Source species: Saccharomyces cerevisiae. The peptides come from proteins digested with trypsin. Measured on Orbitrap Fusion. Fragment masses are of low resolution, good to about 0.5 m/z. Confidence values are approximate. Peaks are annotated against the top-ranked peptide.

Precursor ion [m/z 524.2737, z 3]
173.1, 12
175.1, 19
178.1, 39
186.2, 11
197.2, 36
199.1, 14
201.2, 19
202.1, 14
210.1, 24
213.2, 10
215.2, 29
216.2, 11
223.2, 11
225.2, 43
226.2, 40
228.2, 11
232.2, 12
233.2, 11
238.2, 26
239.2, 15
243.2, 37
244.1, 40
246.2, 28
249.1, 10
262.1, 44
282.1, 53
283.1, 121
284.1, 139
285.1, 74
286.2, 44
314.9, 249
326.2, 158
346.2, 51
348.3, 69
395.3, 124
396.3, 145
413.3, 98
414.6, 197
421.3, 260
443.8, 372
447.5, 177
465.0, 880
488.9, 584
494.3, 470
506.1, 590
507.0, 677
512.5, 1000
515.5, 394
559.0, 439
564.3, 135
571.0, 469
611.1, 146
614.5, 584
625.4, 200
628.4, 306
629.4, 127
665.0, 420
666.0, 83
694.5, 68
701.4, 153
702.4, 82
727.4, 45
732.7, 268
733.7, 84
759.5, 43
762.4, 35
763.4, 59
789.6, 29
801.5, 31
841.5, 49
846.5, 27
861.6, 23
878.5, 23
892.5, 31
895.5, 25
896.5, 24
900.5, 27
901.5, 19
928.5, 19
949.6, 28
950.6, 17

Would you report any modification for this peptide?
No, nothing to report.

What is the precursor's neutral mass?
1569.799 Da, i.e. (m/z − 1.00728) × 3.

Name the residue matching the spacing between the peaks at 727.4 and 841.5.
Subtraction gives 114.1, which matches the residue mass of asparagine (N) (114.0).

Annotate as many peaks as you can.
348.3 y_3 +SNK, 727.4 y_6 +LHE, 841.5 y_7 +N, 421.3 y_7^2, 465.0 y_8^2 +S, 571.0 y_10^2 +VL, 665.0 y_12^2 +TS, 443.8 y_12^3, 244.1 y_2-NH3, 225.2 b_2-H2O, 326.2 b_3-H2O, 413.3 b_4-H2O, 625.4 b_6-H2O, 215.2 a_2, 614.5 y_11^2 or y_5

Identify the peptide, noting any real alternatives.
EITSVLSNLHESNK (confident, 99%)

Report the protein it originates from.
Transcription regulatory protein SNF12 (SNF12, P53628), residues 486 to 499.

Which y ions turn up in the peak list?
y3, y6, y7, y8, y10 and y12.